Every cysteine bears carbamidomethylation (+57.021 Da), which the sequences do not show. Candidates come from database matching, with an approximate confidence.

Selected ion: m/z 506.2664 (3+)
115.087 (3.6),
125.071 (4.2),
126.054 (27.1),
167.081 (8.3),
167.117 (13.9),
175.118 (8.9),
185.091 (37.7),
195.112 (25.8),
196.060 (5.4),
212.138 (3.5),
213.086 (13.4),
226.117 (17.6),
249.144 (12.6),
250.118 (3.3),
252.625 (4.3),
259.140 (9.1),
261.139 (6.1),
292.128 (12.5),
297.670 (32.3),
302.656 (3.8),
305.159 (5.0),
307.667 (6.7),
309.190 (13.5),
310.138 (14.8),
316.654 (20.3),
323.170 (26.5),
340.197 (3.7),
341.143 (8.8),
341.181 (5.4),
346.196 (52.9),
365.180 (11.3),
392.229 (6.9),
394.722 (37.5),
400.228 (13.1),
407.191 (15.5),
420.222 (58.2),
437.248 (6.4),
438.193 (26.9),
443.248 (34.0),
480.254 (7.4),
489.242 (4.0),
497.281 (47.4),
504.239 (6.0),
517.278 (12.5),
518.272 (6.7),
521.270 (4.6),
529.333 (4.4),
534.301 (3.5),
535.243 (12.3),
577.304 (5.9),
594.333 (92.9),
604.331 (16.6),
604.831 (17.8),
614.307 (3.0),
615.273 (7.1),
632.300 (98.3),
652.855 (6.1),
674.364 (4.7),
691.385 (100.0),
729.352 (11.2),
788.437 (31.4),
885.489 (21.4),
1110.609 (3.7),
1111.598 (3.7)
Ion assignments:
* 175.12 = y1
* 400.23 = y3
* 497.28 = y4
* 249.14 = y4^2+
* 594.33 = y5
* 297.67 = y5^2+
* 691.39 = y6
* 346.20 = y6^2+
* 788.44 = y7
* 394.72 = y7^2+
* 885.49 = y8
* 443.25 = y8^2+
* 1110.61 = y10
* 604.33 = y11^2+
* 652.86 = y12^2+
* 213.09 = b2
* 310.14 = b3
* 407.19 = b4
* 504.24 = b5
* 632.30 = b6
* 729.35 = b7
* 480.25 = y4-NH3
* 577.30 = y5-NH3
* 674.36 = y6-NH3
* 292.13 = b3-H2O
* 615.27 = b6-NH3
* 185.09 = a2
* 167.12 = internal PP-CO
* 195.11 = internal PP
* 226.12 = internal PQ
* 323.17 = internal PPQ
* 420.22 = internal PPPQ
* 517.28 = internal PPPPQ
* 604.83 = y11^2+ iso1
Putative IDs:
1. DPPPPQPPPPPPQR (confidence 0.95)
PTMs: none; Calculated mass: 1515.7834 Da; Matched intensity: 80%; Bond coverage: 11 of 13; Protein: Multivesicular body subunit 12B (MVB12B, Q9H7P6)

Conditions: Organism: Homo sapiens. Proteolysis was carried out with trypsin. Ions fragmented via HCD.